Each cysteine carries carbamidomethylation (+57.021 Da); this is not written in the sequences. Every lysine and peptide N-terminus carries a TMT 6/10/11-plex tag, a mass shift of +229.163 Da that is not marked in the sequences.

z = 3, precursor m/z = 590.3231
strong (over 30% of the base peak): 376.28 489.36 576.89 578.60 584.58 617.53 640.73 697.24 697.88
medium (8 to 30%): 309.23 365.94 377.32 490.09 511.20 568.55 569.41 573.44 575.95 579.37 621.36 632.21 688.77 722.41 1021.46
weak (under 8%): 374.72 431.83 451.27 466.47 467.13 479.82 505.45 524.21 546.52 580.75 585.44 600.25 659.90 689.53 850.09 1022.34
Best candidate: MM(+15.99)ITQGNMQLK - medium, 80% / M(+15.99)MITQGNMQLK - very low, 20%
These differ only in where the modification sits.
Assignments under the best match:
* 309.23 = y3 2+
* 374.72 = y4 2+
* 376.28 = y1
* 377.32 = y1 isotope
* 431.83 = y5 2+
* 451.27 = y6-H2O 2+
* 489.36 = y2
* 511.20 = b7 2+
* 524.21 = y7 2+
* 576.89 = b8 2+
* 584.58 = p-H2O 3+
* 617.53 = y3
* 621.36 = b3
* 640.73 = b9 2+
* 697.24 = b10 2+
* 722.41 = b4
* 1021.46 = b7

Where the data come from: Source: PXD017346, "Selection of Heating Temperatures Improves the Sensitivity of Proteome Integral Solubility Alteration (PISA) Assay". Sampled organism(s): Homo sapiens. Experimental condition: material: cell line lysate. The protease used was trypsin. The peptide ions were fragmented by CID; the mass spectrometer was Orbitrap Fusion. MS2 resolution: low (0.5 m/z tolerance).